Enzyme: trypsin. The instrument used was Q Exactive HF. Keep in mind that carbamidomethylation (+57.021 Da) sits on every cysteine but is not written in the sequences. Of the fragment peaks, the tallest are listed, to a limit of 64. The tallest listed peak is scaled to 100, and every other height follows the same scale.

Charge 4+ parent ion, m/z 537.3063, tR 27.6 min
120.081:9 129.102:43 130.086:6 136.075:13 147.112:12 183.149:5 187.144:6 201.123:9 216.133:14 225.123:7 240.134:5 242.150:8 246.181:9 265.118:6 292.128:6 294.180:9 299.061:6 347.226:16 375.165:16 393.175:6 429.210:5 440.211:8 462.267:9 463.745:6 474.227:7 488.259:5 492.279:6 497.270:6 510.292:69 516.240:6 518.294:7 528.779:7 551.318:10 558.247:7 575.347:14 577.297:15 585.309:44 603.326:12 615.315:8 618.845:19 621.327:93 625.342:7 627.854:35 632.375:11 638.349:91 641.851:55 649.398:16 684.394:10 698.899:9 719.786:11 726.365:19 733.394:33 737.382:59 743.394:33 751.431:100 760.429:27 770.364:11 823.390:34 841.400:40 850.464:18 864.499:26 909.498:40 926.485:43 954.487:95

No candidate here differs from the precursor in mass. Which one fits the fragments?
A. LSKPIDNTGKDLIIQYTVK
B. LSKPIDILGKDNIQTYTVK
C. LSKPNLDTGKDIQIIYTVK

Option A, LSKPIDNTGKDLIIQYTVK. Series b and y, matched ions: 12 for A, 6 for B and 10 for C.

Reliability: secure, 99%
Labelled peaks: 129.10 [y1-H2O], 130.09 [y1-NH3], 136.08 [Y immonium], 147.11 [y1], 201.12 [b2], 216.13 [int(SK)], 242.15 [int(IQ)], 246.18 [y2], 265.12 [int(YT)], 292.13 [int(QY)], 347.23 [y3], 375.17 [int(QYT-H2O)], 393.18 [int(QYT)], 440.21 [int(PIDN)], 463.75 [b9 2+], 492.28 [y4-H2O], 510.29 [y4], 518.29 [int(IIQY)], 585.31 [b11 2+], 621.33 [y5-NH3], 638.35 [y5], 641.85 [b12 2+], 751.43 [y6], 909.50 [y16 2+], 926.49 [b9]